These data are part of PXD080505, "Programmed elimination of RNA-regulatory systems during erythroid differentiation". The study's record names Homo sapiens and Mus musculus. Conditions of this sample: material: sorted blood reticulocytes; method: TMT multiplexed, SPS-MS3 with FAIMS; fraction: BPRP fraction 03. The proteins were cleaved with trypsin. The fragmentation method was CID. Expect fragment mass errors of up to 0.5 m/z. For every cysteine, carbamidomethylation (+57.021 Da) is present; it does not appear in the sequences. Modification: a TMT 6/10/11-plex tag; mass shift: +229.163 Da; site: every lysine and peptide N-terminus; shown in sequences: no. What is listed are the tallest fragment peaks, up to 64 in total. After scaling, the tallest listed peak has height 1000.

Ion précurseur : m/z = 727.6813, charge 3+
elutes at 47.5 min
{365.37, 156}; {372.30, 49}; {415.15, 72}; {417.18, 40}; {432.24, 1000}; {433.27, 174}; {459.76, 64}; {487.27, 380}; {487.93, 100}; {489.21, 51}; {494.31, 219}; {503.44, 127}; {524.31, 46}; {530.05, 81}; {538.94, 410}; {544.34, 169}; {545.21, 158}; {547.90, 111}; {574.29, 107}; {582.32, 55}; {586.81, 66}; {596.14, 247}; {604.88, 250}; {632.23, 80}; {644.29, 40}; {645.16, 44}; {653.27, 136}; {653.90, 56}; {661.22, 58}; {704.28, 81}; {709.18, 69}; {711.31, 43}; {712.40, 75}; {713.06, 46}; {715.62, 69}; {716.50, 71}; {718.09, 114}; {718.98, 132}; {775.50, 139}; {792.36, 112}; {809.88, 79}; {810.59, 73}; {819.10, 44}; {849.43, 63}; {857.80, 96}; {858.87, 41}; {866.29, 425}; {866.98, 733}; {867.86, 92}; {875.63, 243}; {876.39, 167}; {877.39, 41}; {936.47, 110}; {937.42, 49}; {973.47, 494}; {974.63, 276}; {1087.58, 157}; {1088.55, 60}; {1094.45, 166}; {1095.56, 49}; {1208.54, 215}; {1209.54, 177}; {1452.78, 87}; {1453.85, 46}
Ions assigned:
y6++ 365.37
y3-NH3 415.15
a2 417.18
y3 432.24
y3 M+1 433.27
y8++ 487.27
b9-H2O++ 538.94
y9++ 544.34
b9++ 547.90
b3 574.29
b10++ 604.88
y5 632.23
b11++ 653.27
b4 661.22
y6-H2O 711.31
y6-NH3 712.40
b12-H2O++ 718.09
b13++ 775.50
b5 792.36
b14-H2O++ 809.88
b14++ 819.10
b6 849.43
b15-H2O++ 866.29
b15++ 875.63
y7 876.39
y7 M+1 877.39
b7 936.47
b7 M+1 937.42
y8 973.47
y8 M+1 974.63
y9 1087.58
y9 M+1 1088.55
b9 1094.45
b9 M+1 1095.56
b10 1208.54
b10 M+1 1209.54
b12 1452.78
b12 M+1 1453.85
Best candidate: SQESMGSSANPFPSLPCR (high)
Modifications: only the fixed ones
Calculated mass: 2180.0193 Da
Error: +1.3 ppm
Intensity explained: 69%
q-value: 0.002
From protein: Synaptojanin-1 (Synj1, Q8CHC4)
Residues: 1392-1409
Species: Mus musculus
Residues the ladder does not order: S1-E3, S8-A9, P16-R18